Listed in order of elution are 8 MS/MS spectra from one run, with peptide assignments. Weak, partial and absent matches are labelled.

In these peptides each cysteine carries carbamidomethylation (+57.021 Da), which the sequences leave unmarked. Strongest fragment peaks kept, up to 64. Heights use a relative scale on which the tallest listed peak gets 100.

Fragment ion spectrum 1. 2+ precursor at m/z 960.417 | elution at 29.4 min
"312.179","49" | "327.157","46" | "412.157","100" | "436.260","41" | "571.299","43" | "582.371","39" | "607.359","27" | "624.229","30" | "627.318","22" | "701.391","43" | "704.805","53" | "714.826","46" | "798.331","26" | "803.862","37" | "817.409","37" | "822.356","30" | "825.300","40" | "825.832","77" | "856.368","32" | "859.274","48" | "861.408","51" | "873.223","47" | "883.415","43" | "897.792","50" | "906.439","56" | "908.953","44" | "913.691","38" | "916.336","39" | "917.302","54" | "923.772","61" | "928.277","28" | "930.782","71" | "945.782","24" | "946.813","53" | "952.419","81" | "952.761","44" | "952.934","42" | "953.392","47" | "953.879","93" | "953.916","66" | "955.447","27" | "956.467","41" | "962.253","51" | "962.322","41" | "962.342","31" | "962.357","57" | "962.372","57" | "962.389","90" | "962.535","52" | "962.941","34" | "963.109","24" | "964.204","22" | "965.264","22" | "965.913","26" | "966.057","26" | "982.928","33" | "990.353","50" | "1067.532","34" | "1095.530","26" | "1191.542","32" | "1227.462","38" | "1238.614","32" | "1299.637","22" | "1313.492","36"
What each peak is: [(412.157, "b3"), (825.300, "b8"), (1313.492, "b13"), (624.229, "b5"), (607.359, "y5"), (1095.530, "y10")]
Putative peptide: [-17.0265]-QYHPDGGSNTADSATFIR (prob. 60%)

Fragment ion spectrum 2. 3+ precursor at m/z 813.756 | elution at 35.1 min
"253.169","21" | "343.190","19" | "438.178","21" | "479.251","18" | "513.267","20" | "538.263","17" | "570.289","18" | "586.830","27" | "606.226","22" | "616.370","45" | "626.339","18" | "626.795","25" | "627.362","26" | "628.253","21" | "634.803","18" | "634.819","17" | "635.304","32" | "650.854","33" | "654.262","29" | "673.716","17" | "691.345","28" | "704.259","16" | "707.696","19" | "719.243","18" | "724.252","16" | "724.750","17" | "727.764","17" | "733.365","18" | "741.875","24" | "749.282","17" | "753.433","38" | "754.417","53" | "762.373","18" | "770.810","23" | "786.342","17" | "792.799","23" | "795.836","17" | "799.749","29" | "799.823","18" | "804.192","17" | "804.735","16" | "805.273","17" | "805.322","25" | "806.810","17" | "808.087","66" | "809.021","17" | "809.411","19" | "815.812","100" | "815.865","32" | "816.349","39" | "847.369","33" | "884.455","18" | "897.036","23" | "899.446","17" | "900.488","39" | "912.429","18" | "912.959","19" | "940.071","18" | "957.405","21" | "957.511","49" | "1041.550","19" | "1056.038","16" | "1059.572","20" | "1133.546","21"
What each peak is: [(808.087, "parent-NH3(3+)"), (754.417, "b6"), (957.511, "y9"), (616.370, "y6"), (900.488, "y8"), (753.433, "y7"), (691.345, "b11(2+)"), (741.875, "b12(2+)"), (253.169, "b2-NH3"), (513.267, "b4"), (1041.550, "y10-NH3"), (733.365, "b12-NH3(2+)"), (912.429, "b15(2+)"), (634.819, "b10(2+)")]
Putative peptide: LRDQIQEQEQITGFHTLAGVR (prob. 90%)

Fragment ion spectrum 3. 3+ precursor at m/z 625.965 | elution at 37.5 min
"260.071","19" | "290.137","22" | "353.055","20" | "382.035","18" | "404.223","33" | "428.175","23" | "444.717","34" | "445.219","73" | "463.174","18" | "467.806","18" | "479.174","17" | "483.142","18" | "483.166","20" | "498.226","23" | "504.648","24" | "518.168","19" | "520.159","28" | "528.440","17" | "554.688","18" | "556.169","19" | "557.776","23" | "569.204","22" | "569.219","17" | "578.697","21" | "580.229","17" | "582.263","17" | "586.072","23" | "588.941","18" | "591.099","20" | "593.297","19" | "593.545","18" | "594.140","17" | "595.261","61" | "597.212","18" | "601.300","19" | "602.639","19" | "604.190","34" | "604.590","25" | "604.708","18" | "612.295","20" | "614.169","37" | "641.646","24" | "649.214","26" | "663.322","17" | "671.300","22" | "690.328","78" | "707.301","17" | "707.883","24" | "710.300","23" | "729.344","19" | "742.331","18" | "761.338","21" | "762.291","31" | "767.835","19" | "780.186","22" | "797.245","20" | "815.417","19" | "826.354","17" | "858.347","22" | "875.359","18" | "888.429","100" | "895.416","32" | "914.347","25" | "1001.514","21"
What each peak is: [(888.429, "y7"), (690.328, "y5"), (444.717, "y7(2+)"), (858.347, "b7-NH3"), (1001.514, "y8")]
Putative peptide: LLEM[+15.9949]NEELPTHMQFK (prob. 60%)

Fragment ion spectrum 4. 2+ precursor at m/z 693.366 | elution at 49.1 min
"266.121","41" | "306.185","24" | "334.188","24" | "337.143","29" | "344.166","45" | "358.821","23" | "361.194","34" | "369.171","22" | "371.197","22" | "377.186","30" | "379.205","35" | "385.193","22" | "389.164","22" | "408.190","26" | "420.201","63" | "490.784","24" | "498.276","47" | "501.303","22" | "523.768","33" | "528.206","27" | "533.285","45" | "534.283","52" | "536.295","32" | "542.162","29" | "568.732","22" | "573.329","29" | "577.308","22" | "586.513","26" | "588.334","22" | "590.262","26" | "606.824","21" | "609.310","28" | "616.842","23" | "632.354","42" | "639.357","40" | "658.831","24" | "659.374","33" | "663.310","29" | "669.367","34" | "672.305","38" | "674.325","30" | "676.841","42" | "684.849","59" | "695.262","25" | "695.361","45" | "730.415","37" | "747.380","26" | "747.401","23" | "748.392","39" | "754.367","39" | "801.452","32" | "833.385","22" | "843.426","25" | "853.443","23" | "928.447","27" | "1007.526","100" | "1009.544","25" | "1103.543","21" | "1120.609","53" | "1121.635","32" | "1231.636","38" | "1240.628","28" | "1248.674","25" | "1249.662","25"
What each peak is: [(1007.526, "y9"), (420.201, "y4"), (684.849, "parent-NH3(2+)"), (1120.609, "y10"), (533.285, "y5"), (632.354, "y6"), (266.121, "b2"), (639.357, "b5"), (754.367, "b6"), (1231.636, "y11-NH3"), (379.205, "b3"), (361.194, "b3-H2O"), (747.380, "y7"), (1248.674, "y11"), (843.426, "y8-NH3"), (853.443, "b7")]
Putative peptide: HQLFLDVLDGTK (prob. 99%)

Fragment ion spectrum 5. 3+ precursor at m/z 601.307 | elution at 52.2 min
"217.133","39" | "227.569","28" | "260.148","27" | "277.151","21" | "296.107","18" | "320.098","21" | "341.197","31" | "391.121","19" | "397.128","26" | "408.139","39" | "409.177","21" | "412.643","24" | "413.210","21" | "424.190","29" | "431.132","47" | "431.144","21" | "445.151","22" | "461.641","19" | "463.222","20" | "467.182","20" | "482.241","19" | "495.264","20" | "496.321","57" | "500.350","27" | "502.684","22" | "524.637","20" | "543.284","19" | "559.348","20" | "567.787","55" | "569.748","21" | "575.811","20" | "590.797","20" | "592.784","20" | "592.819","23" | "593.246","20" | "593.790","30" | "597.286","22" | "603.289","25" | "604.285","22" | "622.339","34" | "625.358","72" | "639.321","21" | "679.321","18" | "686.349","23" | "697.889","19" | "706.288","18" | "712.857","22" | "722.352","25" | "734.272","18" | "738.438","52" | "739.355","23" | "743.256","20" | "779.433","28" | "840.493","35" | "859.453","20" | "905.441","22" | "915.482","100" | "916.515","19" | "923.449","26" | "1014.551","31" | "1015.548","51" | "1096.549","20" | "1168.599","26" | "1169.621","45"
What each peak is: [(625.358, "y5"), (496.321, "y4"), (738.438, "y6"), (408.139, "b3"), (779.433, "y13(2+)"), (722.352, "b12(2+)"), (575.811, "y10-H2O(2+)")]
Putative peptide: DEYLINSQTIEHIVK (prob. 90%)

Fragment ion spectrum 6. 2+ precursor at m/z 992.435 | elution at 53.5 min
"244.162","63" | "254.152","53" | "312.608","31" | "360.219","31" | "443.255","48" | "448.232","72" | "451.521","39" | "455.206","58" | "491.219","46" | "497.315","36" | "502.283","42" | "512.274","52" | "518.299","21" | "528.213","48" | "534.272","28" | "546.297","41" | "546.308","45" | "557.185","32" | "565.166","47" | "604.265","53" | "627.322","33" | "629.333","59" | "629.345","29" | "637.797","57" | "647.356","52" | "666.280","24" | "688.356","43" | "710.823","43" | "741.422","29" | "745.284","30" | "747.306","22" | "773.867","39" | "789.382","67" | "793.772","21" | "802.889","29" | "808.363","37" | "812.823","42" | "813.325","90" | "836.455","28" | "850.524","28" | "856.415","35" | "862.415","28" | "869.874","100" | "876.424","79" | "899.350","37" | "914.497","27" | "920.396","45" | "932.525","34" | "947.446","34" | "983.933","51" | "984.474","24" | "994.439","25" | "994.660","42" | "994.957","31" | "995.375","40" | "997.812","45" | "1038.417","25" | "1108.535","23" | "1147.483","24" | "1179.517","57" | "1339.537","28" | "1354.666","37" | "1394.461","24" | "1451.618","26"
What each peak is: [(876.424, "y8"), (789.382, "y7"), (244.162, "y2"), (647.356, "b5"), (983.933, "parent-NH3(2+)"), (546.308, "b4"), (812.823, "y14(2+)"), (947.446, "y9"), (360.219, "b3"), (629.345, "b5-H2O")]
Putative peptide: VFIWTCDDASGNTWSPK (prob. 90%)

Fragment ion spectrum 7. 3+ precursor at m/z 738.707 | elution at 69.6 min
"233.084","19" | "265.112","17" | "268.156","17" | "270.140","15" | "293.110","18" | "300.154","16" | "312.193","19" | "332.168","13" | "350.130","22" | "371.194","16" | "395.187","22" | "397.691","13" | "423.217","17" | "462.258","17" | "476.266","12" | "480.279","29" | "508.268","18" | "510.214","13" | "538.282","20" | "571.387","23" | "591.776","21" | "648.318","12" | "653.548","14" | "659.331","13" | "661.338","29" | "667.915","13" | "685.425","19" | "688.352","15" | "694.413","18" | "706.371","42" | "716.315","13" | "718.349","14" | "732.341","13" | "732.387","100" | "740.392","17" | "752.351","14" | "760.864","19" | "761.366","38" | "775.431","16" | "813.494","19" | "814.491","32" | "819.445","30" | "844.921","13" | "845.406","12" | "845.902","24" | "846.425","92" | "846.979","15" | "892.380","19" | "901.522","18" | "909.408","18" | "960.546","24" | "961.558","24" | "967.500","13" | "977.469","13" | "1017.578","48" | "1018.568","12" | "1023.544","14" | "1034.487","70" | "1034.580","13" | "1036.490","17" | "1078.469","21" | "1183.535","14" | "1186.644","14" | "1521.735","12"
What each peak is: [(732.387, "y7"), (846.425, "y8"), (1034.487, "y10"), (480.279, "internal-PLTPA"), (312.193, "b3"), (760.864, "y14(2+)"), (694.413, "b7"), (300.154, "internal-ADI"), (752.351, "y14-NH3(2+)"), (977.469, "y9"), (844.921, "y16(2+)"), (476.266, "y4")]
Putative peptide: TLPLTPAPEIFGMNANADITK (prob. 90%)

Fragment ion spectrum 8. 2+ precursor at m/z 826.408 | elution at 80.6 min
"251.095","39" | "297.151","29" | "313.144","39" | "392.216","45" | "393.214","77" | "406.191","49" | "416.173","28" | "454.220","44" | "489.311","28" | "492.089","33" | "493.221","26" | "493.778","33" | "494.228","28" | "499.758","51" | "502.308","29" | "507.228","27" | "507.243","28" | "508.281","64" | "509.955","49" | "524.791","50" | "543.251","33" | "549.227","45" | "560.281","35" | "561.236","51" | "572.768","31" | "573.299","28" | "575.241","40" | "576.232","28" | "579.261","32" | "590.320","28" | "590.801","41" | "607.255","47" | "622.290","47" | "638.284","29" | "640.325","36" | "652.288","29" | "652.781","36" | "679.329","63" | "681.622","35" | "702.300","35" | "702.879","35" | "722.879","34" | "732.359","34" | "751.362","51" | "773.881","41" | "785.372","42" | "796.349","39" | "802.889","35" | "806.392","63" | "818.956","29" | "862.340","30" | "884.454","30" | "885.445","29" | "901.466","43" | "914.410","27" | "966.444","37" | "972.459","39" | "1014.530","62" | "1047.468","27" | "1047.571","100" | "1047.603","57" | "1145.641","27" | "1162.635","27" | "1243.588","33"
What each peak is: [(1014.530, "b10"), (751.362, "y6"), (392.216, "y3"), (901.466, "b9"), (966.444, "y8"), (1243.588, "b12-NH3"), (884.454, "b9-NH3"), (638.284, "y5"), (507.243, "y4")]
Putative peptide: TILGDSVTNIMDPLY (prob. 90%)

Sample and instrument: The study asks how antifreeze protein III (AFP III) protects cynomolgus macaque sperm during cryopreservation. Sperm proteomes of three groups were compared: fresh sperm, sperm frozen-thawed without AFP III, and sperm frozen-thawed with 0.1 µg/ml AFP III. Enzyme: trypsin. Instrument used: timsTOF Pro.